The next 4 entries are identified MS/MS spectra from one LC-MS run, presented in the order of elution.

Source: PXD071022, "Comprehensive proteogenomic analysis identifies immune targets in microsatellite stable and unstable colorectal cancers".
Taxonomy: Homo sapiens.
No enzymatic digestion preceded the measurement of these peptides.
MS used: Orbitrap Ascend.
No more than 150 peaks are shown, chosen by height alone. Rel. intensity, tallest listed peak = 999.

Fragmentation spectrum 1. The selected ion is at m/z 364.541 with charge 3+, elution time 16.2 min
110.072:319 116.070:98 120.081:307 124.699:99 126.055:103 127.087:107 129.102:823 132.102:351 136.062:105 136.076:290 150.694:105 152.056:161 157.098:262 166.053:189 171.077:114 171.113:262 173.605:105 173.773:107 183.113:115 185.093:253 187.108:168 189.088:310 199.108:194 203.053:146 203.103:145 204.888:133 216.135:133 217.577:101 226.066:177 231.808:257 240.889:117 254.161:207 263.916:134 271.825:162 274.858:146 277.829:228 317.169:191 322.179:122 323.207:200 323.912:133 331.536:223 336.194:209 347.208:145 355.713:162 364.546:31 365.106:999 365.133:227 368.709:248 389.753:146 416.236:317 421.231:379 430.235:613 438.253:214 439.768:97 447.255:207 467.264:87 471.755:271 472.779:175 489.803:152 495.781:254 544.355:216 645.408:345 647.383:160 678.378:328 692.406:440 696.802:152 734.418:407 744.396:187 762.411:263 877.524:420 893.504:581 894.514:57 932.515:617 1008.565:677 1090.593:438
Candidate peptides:
1) TPSKTRTSTL	near certain, 99%
Identified fragments:
* 132.102 = y1
* 171.113 = a2
* 199.108 = b2
* 336.194 = b6(2+)
* 421.231 = y4
* 430.235 = b8(2+)
* 438.253 = y8-H2O(2+)
* 447.255 = y8(2+)
* 471.755 = b9-H2O(2+)
* 495.781 = y9(2+)
* 678.378 = y6
* 893.504 = y8
* 894.514 = y8 isotope

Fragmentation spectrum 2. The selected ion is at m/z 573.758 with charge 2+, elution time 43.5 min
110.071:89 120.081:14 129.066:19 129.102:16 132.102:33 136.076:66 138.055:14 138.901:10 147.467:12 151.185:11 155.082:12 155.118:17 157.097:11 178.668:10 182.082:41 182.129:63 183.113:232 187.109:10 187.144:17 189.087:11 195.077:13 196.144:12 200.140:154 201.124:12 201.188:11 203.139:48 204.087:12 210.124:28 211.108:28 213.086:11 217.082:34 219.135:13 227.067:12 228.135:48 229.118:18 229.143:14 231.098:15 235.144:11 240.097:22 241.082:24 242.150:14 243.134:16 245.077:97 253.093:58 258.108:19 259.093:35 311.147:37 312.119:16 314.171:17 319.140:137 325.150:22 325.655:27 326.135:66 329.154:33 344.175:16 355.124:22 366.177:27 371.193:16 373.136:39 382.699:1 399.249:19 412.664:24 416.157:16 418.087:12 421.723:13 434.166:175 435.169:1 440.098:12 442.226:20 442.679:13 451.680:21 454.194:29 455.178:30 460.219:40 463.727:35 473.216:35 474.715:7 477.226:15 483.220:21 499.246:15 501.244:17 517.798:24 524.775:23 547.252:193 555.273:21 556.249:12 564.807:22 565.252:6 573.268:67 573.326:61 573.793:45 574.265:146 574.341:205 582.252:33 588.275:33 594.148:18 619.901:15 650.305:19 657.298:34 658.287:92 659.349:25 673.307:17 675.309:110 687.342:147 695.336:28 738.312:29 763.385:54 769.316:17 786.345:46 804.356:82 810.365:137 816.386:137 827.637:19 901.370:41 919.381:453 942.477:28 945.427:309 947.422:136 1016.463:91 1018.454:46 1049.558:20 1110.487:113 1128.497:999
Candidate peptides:
1) QVDEQIDHY	near certain, 99%
Identified fragments:
* 110.071 = H immonium
* 136.076 = Y immonium
* 182.082 = y1
* 200.140 = a2
* 201.124 = internal ID-CO
* 210.124 = b2-H2O
* 211.108 = b2-NH3
* 217.082 = internal DE-CO
* 227.067 = internal DE-H2O
* 228.135 = b2
* 229.118 = internal ID
* 240.097 = internal EQ-H2O
* 242.150 = internal QI
* 245.077 = internal DE
* 253.093 = internal DH
* 258.108 = internal EQ
* 319.140 = y2
* 325.150 = b3-H2O
* 326.135 = b3-NH3
* 329.154 = y5-H2O(2+)
* 355.124 = internal DEQ-H2O
* 366.177 = internal IDH
* 371.193 = internal EQI
* 373.136 = internal DEQ
* 416.157 = y3-H2O
* 434.166 = y3
* 435.169 = y3 isotope
* 451.680 = y7-NH3(2+)
* 454.194 = b4-H2O
* 455.178 = b4-NH3
* 483.220 = b8(2+)
* 547.252 = y4
* 582.252 = b5-H2O
* 657.298 = y5-H2O
* 658.287 = y5-NH3
* 675.309 = y5
* 695.336 = b6-H2O
* 786.345 = y6-H2O
* 804.356 = y6
* 810.365 = b7-H2O
* 901.370 = y7-H2O
* 919.381 = y7
* 947.422 = b8-H2O
* 1018.454 = y8

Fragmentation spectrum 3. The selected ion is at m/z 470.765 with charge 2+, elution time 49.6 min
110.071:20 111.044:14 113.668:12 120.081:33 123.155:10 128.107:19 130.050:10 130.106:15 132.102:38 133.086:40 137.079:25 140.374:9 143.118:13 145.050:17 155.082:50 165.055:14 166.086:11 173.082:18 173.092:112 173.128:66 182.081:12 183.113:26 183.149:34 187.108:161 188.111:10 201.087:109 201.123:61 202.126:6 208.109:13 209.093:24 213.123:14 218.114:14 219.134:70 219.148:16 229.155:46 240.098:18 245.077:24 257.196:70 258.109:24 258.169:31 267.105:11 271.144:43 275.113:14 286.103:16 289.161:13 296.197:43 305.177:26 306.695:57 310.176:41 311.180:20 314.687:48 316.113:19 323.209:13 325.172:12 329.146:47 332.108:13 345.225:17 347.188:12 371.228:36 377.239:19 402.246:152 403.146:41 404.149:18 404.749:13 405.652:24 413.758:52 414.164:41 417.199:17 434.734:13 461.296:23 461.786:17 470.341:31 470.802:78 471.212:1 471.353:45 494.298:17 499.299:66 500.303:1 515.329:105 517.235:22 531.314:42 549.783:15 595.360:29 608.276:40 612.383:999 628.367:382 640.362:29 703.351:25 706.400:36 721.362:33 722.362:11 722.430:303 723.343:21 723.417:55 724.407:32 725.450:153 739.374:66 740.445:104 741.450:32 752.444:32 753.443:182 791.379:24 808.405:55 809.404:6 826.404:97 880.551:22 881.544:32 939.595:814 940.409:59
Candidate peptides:
1) AEQPLGGRL	near certain, 99%
Identified fragments:
* 132.102 = y1
* 173.092 = a2
* 201.087 = b2
* 258.169 = y5(2+)
* 306.695 = y6(2+)
* 329.146 = b3
* 345.225 = y3
* 402.246 = y4
* 515.329 = y5
* 595.360 = y6-NH3
* 612.383 = y6
* 723.417 = y7-NH3
* 740.445 = y7
* 741.450 = y7 isotope

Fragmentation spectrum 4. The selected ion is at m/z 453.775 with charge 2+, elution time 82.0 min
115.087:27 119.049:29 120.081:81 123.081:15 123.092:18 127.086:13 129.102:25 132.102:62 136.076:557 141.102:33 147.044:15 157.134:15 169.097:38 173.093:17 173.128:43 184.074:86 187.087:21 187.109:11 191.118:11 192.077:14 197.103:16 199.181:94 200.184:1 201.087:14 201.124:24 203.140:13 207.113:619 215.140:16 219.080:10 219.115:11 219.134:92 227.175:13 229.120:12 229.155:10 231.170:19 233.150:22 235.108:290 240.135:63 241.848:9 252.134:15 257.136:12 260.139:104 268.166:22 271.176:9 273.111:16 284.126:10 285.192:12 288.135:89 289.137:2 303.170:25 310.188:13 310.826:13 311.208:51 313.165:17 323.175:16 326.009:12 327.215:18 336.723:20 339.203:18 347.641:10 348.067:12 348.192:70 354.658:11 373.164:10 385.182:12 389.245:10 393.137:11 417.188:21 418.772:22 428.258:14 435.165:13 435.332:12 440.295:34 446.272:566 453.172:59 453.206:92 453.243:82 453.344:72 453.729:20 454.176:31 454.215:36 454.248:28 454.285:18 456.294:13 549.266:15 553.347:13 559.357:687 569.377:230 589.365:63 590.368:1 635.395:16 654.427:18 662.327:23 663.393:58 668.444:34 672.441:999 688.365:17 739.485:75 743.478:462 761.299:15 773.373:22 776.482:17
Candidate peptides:
1) YALLGRTL	near certain, 99%
Identified fragments:
* 132.102 = y1
* 136.076 = Y immonium
* 199.181 = internal LL-CO
* 200.184 = internal LL-CO isotope
* 207.113 = a2
* 215.140 = y2-H2O
* 227.175 = internal LL
* 233.150 = y2
* 235.108 = b2
* 271.176 = y5-H2O(2+)
* 327.215 = internal LGR
* 336.723 = y6(2+)
* 348.192 = b3
* 428.258 = y4-H2O
* 440.295 = internal LLGR
* 446.272 = y4
* 559.357 = y5
* 654.427 = y6-H2O
* 672.441 = y6
* 743.478 = y7
Probably mixed in: APAVPALRL, 2+, precursor 454.29. Ions: b2 169.097, b3 240.135, b4 339.203, y5 569.377, y6 668.444, y7 739.485, b8 776.482